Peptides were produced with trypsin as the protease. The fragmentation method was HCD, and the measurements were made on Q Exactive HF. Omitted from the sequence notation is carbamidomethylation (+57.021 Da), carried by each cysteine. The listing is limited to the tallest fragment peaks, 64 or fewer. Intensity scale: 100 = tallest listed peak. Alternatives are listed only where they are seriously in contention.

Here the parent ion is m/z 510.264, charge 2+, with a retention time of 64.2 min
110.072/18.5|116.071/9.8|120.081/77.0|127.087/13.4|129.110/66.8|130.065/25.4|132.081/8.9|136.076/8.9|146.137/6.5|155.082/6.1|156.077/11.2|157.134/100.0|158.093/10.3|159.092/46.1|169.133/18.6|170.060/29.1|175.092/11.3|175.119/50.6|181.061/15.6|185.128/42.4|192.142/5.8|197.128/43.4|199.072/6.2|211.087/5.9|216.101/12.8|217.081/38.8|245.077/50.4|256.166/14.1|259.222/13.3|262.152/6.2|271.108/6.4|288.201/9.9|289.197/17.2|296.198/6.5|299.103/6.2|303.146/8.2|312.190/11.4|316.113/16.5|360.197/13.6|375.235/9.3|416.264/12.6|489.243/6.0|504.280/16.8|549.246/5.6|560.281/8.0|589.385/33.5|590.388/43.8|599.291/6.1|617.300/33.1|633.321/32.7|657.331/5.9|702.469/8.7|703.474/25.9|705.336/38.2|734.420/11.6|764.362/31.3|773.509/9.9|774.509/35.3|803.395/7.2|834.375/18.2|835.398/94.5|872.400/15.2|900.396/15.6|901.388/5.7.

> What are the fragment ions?
* 175.119 = y1
* 262.152 = y2
* 375.235 = y3
* 504.280 = y4
* 633.321 = y5
* 764.362 = y6
* 835.398 = y7
* 185.128 = b2
* 256.166 = b3
* 158.093 = y1-17
* 157.134 = a2

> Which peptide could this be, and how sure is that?
AIAMEEISR (very strong, 99%)

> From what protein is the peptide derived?
Short-chain specific acyl-CoA dehydrogenase, mitochondrial (ACADS, P16219), residues 99 to 107.

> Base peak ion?
The ion at m/z 157.134 is a2, corresponding to the first 2 residues (AI), charge 1+, minus CO.